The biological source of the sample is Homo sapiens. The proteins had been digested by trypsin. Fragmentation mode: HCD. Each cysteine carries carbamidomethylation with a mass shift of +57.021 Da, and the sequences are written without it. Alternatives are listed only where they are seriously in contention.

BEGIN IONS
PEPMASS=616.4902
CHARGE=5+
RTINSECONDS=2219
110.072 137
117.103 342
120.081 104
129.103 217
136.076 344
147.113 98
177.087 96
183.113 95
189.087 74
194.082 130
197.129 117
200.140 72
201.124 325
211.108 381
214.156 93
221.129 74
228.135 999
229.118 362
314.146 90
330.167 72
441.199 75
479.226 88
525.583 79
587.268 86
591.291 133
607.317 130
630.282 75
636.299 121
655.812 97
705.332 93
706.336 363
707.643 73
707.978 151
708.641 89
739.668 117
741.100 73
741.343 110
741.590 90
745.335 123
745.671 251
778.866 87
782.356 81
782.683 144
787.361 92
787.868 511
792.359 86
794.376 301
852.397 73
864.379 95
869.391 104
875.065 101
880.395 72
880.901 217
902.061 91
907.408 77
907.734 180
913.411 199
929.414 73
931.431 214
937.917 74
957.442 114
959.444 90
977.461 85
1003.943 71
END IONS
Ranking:
* VQIDTFKENENGEYTEHLHSASCQ[+0.9840]IK (prob. 99%)
PTMs: deamidation on Q24
Elemental formula: C131H200N36O48S
Calculated mass: 3077.4036 Da
Precursor error: +3.6 ppm
Bond coverage: 15 of 25
Source protein: Alpha-globin transcription factor CP2 (TFCP2, Q12800)
Residues: 211-236
Order not fixed by the main ion series: V1-Q2, T5-F6, K7-E10, H17-L18, S20-A21, S22-I25
What each peak is:
ion	m/z
b2	228.135
y13 2+	787.868
b2-NH3	211.108
y12 2+	706.336
int(ID)	229.118
imm(Y)	136.076
int(ID-CO)	201.124
y7	794.376
y1-H2O	129.103
y15 2+	880.901
y8	931.431
y23 3+	913.411
imm(H)	110.072
y10 2+	591.291
y5	636.299
imm(F)	120.081
y22 3+	875.065
y1	147.113
y11 2+	655.812
y13-H2O 2+	778.866
y20 3+	792.359
y13 3+	525.583
y16 2+	937.917
y14 2+	852.397
y16-NH3 2+	929.414
int(IDT)	330.167
a2	200.140